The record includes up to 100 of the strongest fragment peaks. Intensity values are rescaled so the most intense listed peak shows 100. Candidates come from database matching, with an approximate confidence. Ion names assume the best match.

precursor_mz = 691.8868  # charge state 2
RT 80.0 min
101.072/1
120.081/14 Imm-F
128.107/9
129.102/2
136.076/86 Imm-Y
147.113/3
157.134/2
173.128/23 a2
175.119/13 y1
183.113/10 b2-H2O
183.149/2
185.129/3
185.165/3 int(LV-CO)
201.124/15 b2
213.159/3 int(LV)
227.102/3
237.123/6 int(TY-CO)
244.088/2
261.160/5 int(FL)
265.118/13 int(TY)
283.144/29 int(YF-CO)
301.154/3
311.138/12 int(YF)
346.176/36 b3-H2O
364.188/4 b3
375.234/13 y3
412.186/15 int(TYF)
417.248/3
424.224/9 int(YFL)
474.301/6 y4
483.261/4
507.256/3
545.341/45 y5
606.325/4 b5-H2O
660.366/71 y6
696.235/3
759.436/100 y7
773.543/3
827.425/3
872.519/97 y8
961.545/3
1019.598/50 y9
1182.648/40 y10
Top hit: VTYFLVDAVSIR - near certain
Mods: none | Molecular formula: C65H103N15O18 | Calculated monoisotopic mass: 1381.7606 Da | Intensity explained: 93% | Bond coverage: 9 of 11 | Residues whose order the peaks leave open: V1-T2, S10-I11

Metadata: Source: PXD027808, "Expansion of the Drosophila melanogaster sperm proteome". Taxon: Drosophila melanogaster. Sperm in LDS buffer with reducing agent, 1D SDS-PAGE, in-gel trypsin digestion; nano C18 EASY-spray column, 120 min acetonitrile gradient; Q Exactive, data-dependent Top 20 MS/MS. Sample conditions: strain: w1118; material: sperm from seminal vesicles; time: 7 days old; medium: cornmeal medium. The proteins had been digested by trypsin. These spectra were measured on Q Exactive.